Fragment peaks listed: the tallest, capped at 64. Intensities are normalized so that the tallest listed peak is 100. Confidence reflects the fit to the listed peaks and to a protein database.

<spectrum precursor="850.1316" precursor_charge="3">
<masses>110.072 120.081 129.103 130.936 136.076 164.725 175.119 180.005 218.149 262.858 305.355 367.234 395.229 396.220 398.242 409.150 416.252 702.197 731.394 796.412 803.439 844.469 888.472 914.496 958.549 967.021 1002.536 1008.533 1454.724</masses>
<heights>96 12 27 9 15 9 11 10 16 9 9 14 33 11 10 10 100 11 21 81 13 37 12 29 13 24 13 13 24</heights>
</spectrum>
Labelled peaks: 110.072 immonium H | 129.103 y1-18 | 218.149 y2 | 367.234 a4 | 395.229 b4 | 398.242 y4-18 | 416.252 y4 | 731.394 y7 | 796.412 b16(2+) | 844.469 y8 | 888.472 b9 | 967.021 b19(2+) | 1008.533 b20-18(2+)
Sequence: [Gln->pyro-Glu]-QALVLADHGLPGDALHLLDTVPTAK
Match confidence: 90%
Other possibilities: nothing close
Formula: C115H186N30O35; Error: +1.3 ppm; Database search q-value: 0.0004; Taxon: Trypanosoma brucei; Precursor neutral mass: 2547.373 Da; Stretches of unproven order: Q1-V4, L5-G9, L10-H16, T20-V21, P22-T23, A24-K25

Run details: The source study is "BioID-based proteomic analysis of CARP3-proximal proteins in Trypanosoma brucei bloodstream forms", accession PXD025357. Origin (species): Trypanosoma brucei. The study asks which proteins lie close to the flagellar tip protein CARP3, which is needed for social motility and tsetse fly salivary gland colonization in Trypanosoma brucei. Experimental condition: material: cells; time: bloodstream form. The sample was digested using trypsin. Which instrument? Q Exactive. The peak lists were processed by MaxQuant, which moves fragments of known charge to their 1+ m/z.